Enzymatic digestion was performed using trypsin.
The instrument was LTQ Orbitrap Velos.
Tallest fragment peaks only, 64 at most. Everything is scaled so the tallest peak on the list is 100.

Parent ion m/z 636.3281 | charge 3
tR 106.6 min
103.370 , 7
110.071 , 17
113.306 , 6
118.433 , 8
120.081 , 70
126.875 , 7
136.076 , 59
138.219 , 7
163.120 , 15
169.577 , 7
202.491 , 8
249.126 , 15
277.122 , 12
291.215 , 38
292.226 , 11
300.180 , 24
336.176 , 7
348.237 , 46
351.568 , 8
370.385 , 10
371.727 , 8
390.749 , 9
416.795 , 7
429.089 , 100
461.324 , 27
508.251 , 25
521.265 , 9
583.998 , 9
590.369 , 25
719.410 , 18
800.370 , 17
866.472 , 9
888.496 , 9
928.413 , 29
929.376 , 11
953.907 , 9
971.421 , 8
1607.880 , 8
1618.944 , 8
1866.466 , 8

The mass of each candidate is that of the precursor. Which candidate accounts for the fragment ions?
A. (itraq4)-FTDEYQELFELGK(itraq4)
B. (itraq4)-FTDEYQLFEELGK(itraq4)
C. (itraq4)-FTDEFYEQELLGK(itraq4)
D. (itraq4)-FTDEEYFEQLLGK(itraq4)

(itraq4)-FTDEYQLFEELGK(itraq4), candidate B. Matched b and y ions: 7 for A, 9 for B, 4 for C and 5 for D.

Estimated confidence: very strong, 99%
Fragment annotation: {"120.08": "imm(F)", "136.08": "imm(Y)", "249.13": "int. FE-CO", "277.12": "int. FE", "291.22": "y1", "348.24": "y2", "461.32": "y3", "508.25": "b3", "590.37": "y4", "719.41": "y5", "800.37": "b5", "866.47": "y6", "928.41": "b6"}